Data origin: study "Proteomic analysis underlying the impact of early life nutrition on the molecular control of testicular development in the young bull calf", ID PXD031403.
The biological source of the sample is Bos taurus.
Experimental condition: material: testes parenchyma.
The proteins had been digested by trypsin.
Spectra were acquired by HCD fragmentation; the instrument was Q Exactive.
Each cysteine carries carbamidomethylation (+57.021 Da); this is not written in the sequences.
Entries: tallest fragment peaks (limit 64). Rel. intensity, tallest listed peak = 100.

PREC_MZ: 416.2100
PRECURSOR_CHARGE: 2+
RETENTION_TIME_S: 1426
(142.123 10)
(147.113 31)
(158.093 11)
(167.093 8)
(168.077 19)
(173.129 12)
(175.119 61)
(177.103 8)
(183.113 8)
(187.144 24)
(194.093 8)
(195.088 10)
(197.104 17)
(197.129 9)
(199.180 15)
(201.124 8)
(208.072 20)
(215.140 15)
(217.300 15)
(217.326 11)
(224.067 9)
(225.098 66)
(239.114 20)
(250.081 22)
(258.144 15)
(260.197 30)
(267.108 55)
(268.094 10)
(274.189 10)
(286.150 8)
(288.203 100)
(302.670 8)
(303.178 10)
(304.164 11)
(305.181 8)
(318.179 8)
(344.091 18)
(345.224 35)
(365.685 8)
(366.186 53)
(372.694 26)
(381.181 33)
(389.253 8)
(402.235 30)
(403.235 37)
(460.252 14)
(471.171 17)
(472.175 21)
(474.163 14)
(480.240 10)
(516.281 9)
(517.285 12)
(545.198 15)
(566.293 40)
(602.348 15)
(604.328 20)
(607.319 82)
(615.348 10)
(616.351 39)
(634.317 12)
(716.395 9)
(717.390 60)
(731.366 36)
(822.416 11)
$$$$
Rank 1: SHFDGIR, 99%
Elemental formula: C36H54N12O11 | Mass error: +2.3 ppm | Matched intensity: 30% | Protein match: Striatin (STRN, A0A3Q1MGW7) | Residues: 490-496 | Stretches of unproven order: none
Assignments: 158.093 is y1-NH3; 175.119 is y1; 197.104 is a2; 225.098 is b2; 288.203 is y2; 304.164 is y5++; 345.224 is y3; 372.694 is y6++; 460.252 is y4; 607.319 is y5